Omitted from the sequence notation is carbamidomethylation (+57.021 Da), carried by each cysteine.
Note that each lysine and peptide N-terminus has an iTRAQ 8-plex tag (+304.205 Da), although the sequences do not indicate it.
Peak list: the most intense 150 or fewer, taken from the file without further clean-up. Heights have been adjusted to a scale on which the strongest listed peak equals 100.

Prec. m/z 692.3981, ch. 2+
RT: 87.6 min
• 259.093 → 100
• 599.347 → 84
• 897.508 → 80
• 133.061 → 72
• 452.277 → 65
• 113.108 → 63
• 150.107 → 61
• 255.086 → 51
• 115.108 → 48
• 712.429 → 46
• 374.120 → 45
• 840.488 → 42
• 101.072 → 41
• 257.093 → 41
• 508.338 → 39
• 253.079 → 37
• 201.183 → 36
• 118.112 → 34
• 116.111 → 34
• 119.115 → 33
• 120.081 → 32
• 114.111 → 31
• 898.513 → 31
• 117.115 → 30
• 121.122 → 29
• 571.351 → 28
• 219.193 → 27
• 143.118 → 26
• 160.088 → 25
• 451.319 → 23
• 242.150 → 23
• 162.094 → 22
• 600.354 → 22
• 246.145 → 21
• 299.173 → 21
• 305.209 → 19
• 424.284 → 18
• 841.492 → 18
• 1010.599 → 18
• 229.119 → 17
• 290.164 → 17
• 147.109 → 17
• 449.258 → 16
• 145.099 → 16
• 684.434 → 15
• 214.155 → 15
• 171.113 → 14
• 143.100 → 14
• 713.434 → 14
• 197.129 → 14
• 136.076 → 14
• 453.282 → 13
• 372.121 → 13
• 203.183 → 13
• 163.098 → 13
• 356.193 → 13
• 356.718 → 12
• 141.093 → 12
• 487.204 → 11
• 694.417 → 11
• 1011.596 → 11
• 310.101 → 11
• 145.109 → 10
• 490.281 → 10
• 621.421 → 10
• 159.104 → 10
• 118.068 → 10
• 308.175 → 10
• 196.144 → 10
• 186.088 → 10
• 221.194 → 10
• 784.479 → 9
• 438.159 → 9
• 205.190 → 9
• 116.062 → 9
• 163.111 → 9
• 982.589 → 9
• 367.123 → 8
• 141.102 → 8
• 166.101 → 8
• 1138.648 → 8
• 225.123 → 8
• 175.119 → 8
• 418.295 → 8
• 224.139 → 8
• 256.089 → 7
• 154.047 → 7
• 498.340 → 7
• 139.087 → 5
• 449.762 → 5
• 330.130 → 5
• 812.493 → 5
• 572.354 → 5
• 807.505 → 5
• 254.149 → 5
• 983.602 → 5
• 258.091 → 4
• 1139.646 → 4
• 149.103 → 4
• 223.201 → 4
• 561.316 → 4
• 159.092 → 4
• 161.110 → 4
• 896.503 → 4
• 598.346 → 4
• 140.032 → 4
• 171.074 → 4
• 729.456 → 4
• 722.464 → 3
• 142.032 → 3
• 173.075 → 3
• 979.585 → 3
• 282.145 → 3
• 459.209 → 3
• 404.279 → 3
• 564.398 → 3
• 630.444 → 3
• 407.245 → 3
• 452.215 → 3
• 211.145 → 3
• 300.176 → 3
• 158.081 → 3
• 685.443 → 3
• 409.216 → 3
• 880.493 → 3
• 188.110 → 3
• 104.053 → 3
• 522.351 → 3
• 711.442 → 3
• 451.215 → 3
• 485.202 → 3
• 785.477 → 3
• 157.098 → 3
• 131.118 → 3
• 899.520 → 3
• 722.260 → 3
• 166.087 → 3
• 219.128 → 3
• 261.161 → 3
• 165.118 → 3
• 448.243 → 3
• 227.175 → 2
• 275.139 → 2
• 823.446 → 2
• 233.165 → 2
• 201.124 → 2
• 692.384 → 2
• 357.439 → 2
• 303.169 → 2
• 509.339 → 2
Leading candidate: FFLQGIQLN
Match probability: 99%
Not ruled out: n/a
Formula: C59[13C]7H102N15[15N]O16
Theoretical neutral mass: 1382.7865 Da
Protein match: Lysosome-associated membrane glycoprotein 1 (LAMP1, P11279)
Location: 299-307
Species: Homo sapiens
Measured neutral mass: 1382.782 Da
What each peak is: 133.061 -> y1, 246.145 -> y2, 452.277 -> b1, 599.347 -> b2, 712.429 -> b3, 840.488 -> b4, 897.508 -> b5, 1010.599 -> b6, 1138.648 -> b7, 229.119 -> y2-NH3, 356.193 -> y3-H2O, 694.417 -> b3-H2O, 880.493 -> b5-NH3, 424.284 -> a1, 571.351 -> a2, 684.434 -> a3, 812.493 -> a4, 101.072 -> immonium Q, 305.209 -> tag ion, 113.108 -> reporter ion, 114.111 -> reporter ion, 115.108 -> reporter ion, 116.111 -> reporter ion, 117.115 -> reporter ion, 118.112 -> reporter ion, 119.115 -> reporter ion, 121.122 -> reporter ion, 453.282 -> b1 M+1, 572.354 -> a2 M+1, 600.354 -> b2 M+1, 685.443 -> a3 M+1, 713.434 -> b3 M+1, 841.492 -> b4 M+1, 898.513 -> b5 M+1, 899.520 -> b5 M+2, 1011.596 -> b6 M+1, 1139.646 -> b7 M+1

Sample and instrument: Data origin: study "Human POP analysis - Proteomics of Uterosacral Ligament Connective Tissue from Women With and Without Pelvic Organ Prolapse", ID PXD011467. Organism: Homo sapiens. Sample conditions: material: uterosacral ligament connective tissue. The enzyme used for digestion was trypsin. The data come from Q Exactive.